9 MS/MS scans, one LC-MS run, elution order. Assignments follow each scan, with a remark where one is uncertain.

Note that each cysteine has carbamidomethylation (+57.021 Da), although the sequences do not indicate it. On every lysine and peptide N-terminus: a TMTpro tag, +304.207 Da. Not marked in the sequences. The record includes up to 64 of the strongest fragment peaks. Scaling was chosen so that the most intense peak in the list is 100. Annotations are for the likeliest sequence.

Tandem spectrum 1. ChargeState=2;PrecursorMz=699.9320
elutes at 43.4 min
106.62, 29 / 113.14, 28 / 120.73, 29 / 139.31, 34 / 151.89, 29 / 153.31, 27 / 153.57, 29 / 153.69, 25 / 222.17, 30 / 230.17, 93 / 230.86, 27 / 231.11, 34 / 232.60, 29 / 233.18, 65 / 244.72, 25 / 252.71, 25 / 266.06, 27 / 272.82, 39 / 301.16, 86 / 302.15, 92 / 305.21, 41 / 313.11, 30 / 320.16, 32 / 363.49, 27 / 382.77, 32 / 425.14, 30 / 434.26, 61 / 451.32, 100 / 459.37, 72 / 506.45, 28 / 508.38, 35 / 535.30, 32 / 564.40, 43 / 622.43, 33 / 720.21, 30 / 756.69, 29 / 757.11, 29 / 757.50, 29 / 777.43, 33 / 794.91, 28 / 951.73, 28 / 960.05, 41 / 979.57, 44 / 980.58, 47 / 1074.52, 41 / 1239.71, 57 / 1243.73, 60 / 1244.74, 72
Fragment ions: -
Best hit: no peptide assigned

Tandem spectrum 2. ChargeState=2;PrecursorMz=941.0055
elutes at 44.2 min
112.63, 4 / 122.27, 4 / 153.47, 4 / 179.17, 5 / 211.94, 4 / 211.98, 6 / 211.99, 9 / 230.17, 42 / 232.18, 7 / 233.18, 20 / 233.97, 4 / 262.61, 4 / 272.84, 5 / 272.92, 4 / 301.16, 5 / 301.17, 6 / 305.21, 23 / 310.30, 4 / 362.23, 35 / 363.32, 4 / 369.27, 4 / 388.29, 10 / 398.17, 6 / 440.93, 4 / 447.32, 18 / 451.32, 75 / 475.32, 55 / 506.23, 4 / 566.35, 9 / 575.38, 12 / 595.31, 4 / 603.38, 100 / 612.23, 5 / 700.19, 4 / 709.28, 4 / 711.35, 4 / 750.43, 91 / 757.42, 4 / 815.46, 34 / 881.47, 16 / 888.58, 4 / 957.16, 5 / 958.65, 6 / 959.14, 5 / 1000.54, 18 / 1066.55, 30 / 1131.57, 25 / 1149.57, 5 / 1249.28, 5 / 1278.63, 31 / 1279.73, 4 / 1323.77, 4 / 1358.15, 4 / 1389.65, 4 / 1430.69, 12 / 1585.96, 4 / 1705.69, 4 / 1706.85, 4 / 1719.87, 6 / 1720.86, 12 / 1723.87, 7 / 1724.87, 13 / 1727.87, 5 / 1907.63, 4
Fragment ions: -
Best hit: unassigned

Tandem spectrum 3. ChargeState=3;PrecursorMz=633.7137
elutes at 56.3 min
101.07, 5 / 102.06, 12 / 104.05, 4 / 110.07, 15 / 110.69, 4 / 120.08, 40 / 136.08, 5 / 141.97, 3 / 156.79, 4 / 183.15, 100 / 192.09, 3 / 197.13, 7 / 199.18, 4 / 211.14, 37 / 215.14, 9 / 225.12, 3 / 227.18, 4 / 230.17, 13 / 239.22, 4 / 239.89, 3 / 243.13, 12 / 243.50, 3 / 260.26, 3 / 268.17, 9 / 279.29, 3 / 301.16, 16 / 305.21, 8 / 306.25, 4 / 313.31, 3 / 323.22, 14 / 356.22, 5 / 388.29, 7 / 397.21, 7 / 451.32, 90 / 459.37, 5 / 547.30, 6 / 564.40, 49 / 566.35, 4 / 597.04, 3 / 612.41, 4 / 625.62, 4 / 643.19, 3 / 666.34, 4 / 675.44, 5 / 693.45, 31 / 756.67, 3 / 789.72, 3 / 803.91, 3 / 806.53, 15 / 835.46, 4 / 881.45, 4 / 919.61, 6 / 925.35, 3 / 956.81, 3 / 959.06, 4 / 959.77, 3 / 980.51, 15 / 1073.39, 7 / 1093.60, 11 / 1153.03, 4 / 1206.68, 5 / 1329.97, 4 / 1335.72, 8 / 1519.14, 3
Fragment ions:
imm. Q	101.07
imm. E	102.06
imm. M	104.05
tag ion	305.21
int LLE	356.22
y1	451.32
y2	564.40
y3-H2O	675.44
y3	693.45
y4	806.53
y5	919.61
b6	980.51
b7	1093.60
b8	1206.68
b9	1335.72
Best hit: QSMLESLLEIK (0.25)

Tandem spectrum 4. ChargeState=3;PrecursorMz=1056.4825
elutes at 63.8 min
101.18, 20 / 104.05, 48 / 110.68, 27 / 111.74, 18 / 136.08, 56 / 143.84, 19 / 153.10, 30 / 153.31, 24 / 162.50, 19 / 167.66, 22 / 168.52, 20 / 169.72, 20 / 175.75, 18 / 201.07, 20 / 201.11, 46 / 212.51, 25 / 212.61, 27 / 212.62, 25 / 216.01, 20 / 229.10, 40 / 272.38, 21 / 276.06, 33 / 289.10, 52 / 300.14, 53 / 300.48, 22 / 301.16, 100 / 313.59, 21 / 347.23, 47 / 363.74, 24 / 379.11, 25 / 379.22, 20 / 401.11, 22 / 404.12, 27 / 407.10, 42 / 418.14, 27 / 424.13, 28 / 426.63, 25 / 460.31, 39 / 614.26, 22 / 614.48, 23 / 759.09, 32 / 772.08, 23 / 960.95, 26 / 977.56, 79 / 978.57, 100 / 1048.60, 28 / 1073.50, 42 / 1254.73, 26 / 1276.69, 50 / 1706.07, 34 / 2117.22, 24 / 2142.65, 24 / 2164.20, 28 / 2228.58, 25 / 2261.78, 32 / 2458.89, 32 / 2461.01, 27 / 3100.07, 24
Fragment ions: -
Best hit: not identified

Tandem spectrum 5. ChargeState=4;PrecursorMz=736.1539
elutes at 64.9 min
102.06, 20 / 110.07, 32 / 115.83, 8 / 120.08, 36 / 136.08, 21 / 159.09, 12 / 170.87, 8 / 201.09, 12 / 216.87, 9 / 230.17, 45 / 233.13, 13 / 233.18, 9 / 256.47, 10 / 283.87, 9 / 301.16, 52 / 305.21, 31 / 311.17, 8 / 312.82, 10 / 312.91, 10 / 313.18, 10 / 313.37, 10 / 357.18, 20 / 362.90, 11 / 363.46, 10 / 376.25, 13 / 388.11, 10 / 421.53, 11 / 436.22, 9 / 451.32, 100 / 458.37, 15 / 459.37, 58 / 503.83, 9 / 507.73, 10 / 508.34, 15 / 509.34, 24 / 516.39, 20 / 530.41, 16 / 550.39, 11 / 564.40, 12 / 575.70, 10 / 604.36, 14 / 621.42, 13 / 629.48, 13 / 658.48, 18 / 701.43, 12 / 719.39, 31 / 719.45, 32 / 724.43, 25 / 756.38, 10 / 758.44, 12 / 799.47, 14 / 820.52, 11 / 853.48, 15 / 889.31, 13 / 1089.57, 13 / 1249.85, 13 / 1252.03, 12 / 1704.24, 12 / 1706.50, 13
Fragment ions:
imm. E	102.06
tag ion	305.21
b1	376.25
y1	451.32
y2	564.40
b3	604.36
b4	719.39
y3	724.43
y4	853.48
Best hit: AVEDEATRGTRALEATIECIK (0.90)
Modified residues: only the fixed ones | Organism: Homo sapiens

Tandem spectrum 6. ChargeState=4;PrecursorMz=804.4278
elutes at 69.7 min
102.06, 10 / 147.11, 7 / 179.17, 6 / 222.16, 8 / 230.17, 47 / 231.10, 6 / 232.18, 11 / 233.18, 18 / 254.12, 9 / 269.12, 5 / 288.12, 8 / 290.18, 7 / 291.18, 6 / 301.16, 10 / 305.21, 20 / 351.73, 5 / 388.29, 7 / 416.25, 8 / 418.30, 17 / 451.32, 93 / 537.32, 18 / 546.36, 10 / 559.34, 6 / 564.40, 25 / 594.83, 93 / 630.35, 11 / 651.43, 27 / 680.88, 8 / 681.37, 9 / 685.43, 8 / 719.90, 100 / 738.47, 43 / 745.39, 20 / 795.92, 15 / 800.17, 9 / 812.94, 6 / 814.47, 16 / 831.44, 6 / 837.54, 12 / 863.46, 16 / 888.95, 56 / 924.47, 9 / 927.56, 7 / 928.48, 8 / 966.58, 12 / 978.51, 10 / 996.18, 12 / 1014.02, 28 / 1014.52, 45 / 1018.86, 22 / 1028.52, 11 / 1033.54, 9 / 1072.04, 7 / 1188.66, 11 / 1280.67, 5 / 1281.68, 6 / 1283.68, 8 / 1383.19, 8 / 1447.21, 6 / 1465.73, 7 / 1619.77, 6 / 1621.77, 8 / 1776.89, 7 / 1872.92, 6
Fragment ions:
imm. E	102.06
int TE	231.10
int DAT	288.12
tag ion	305.21
b3^2	351.73
b4^2	416.25
b1	418.30
y1	451.32
b6^2	537.32
b2	546.36
y2	564.40
b7^2	594.83
b8^2	630.35
y3	651.43
b9^2	680.88
b9^2 isotope	681.37
b3-NH3	685.43
y10^2	719.90
y4	738.47
b10^2	745.39
b11^2	795.92
precursor-NH3^4	800.17
y12^2	812.94
b4-NH3	814.47
b12^2	831.44
y5	837.54
y13^2	863.46
b13^2	888.95
b14^2	924.47
b5-NH3	927.56
y6	966.58
y15^2	978.51
y16^2	1014.02
y16^2 isotope	1014.52
b7	1188.66
b13	1776.89
Best hit: LQRELEDATETADAMNREVSSLK (0.99)
Modified residues: only the fixed ones | Organism: Homo sapiens

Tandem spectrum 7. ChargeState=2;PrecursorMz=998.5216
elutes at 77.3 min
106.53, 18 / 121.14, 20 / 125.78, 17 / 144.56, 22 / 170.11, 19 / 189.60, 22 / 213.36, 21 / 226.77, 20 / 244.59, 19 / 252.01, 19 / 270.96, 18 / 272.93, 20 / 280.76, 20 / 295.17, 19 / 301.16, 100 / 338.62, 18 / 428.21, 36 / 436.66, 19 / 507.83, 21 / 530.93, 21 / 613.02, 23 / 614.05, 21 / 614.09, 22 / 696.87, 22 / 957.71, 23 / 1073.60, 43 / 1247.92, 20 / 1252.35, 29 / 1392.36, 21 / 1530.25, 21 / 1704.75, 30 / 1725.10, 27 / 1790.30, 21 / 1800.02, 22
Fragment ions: -
Best hit: unidentified

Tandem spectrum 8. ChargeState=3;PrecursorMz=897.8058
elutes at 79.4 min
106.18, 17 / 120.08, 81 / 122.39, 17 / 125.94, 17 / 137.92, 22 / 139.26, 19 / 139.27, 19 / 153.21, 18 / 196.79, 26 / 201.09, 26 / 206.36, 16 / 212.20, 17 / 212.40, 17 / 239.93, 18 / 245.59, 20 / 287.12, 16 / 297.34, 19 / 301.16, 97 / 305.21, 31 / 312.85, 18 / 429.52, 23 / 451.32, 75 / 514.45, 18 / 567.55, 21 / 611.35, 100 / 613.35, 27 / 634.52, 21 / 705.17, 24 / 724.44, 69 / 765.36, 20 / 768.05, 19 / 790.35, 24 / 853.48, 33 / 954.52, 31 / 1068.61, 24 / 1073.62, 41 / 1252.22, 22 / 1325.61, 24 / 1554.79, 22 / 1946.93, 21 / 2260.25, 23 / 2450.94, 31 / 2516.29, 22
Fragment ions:
imm. F	120.08
tag ion	305.21
y1	451.32
y2	611.35
y3	724.44
b4	765.36
y4	853.48
y5	954.52
Best hit: EESDTGQAEFLLLTELCK (0.90)
Modified residues: only the fixed ones | Organism: Homo sapiens

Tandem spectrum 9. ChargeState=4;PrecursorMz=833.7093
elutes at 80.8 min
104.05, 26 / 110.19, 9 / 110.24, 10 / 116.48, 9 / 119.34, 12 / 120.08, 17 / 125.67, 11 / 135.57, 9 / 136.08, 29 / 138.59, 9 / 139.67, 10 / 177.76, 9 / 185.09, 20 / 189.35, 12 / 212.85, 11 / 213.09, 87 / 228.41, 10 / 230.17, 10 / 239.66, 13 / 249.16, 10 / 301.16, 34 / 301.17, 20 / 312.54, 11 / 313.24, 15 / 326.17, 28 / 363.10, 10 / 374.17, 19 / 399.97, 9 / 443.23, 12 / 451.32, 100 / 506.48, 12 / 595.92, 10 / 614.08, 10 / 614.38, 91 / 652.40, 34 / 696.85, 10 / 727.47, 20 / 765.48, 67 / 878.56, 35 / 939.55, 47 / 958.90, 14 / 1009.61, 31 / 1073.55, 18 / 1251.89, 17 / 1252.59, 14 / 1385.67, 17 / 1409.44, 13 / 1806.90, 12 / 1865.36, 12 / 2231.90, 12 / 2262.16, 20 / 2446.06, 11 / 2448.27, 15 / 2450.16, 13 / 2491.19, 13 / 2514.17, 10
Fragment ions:
imm. M	104.05
imm. F	120.08
imm. Y	136.08
int PD-CO	185.09
int PD	213.09
int PDL	326.17
int PFE	374.17
y1	451.32
y2	614.38
b3	652.40
y3	727.47
b4	765.48
b5	878.56
y5	939.55
b6	1009.61
Best hit: FTVLLMPNGPMRITSGPFEPDLYK (0.90)
Modified residues: only the fixed ones | Organism: Homo sapiens

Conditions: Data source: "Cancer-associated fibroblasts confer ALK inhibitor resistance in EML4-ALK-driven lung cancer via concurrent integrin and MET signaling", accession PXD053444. The material is from Homo sapiens. The protease here was trypsin. The peptide ions were fragmented by HCD; the mass spectrometer was Q Exactive.